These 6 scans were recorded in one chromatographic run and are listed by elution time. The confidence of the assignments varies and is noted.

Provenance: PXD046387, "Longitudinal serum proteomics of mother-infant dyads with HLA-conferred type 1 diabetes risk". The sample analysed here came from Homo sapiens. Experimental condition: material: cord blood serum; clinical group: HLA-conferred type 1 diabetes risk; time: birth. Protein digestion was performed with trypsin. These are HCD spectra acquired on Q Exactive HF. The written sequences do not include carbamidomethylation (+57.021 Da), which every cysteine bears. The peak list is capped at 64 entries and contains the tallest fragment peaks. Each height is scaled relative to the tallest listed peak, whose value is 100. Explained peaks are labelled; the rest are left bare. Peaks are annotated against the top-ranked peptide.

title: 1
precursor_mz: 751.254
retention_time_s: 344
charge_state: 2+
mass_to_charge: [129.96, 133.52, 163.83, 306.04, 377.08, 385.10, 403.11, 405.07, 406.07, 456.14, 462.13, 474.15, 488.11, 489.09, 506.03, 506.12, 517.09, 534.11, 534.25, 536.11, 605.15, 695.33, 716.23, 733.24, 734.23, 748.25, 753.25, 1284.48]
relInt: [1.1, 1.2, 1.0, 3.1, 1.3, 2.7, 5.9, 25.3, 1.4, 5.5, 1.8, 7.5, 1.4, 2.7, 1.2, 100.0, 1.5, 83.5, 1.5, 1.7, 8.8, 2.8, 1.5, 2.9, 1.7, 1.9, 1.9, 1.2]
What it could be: unassigned

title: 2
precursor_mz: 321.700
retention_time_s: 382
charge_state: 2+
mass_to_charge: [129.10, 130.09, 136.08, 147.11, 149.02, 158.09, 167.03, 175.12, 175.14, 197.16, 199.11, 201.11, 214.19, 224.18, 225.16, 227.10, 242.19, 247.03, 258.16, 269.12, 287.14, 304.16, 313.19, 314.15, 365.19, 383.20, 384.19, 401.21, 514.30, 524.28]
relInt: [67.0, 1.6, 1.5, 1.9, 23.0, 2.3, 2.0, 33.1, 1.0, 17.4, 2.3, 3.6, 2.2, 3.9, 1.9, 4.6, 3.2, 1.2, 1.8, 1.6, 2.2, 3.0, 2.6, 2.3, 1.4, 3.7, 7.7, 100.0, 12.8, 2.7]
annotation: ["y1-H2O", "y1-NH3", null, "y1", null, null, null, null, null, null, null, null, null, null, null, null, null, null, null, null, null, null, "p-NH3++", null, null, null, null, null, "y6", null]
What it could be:
  KPAGAAK	long shot, 25%
  another sequence or form	likely, 75%

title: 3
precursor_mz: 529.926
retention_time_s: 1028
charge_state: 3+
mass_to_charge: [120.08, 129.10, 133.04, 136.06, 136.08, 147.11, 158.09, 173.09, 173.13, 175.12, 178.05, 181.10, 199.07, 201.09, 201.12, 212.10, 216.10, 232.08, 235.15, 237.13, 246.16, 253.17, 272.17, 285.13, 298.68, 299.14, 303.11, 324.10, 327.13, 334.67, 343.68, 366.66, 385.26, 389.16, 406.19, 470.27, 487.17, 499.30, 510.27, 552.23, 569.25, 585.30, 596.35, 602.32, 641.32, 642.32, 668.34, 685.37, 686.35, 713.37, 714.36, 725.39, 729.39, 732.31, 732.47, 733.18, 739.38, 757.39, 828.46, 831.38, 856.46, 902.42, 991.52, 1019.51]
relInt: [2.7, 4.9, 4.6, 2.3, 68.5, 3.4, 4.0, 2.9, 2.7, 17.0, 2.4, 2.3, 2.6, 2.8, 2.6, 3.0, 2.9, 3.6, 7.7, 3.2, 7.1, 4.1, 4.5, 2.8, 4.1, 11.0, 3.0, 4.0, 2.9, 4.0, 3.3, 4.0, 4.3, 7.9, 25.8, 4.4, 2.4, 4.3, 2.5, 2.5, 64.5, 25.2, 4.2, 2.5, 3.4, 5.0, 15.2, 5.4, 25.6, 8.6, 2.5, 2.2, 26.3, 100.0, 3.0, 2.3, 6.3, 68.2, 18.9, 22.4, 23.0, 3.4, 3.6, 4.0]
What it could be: no confident match

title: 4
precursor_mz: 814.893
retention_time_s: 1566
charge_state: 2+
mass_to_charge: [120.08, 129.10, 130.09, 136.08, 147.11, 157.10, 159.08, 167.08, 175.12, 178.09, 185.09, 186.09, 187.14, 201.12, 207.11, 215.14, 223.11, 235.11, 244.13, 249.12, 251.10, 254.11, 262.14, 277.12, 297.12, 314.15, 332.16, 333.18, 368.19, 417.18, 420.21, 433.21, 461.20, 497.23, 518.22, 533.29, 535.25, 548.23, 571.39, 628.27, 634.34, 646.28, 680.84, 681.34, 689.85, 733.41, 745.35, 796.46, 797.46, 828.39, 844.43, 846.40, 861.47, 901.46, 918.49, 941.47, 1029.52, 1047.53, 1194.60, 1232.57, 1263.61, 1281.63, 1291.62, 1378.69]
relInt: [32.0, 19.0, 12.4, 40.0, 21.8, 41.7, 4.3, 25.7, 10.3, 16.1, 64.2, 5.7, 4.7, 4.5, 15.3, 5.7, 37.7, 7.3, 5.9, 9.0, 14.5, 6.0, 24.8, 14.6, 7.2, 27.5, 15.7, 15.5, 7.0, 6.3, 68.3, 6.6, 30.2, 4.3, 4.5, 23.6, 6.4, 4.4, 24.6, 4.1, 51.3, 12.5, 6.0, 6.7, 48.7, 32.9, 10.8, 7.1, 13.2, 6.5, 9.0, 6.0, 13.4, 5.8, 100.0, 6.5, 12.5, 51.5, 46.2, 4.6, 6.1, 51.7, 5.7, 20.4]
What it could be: no confident match

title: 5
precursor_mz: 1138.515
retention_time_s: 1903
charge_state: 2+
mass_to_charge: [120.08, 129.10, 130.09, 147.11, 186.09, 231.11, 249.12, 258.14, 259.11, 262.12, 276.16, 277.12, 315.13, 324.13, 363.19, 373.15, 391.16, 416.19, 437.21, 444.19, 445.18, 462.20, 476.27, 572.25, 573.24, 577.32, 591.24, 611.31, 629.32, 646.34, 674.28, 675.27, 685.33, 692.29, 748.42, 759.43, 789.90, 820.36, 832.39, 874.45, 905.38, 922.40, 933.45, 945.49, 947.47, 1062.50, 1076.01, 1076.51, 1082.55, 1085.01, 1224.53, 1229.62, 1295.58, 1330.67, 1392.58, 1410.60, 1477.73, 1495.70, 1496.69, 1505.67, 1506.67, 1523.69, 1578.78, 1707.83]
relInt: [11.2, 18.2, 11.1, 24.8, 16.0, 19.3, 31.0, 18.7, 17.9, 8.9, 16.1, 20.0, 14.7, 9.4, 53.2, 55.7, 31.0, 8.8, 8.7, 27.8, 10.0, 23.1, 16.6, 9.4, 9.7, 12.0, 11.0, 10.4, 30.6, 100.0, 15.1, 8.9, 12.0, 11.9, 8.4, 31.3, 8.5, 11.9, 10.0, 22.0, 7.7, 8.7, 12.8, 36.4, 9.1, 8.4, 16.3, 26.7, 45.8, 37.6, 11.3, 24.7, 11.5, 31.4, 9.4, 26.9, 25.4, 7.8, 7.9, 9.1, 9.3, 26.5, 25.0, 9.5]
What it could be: none found

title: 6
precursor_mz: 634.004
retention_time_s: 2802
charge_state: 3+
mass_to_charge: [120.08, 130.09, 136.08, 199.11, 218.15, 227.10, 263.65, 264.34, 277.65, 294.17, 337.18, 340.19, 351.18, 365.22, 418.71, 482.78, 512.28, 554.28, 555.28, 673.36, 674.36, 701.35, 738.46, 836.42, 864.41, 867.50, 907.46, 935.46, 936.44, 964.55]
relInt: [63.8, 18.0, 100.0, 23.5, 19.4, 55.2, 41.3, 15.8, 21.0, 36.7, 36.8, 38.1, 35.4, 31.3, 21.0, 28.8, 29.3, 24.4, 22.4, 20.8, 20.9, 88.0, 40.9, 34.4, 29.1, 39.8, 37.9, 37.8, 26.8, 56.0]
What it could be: none found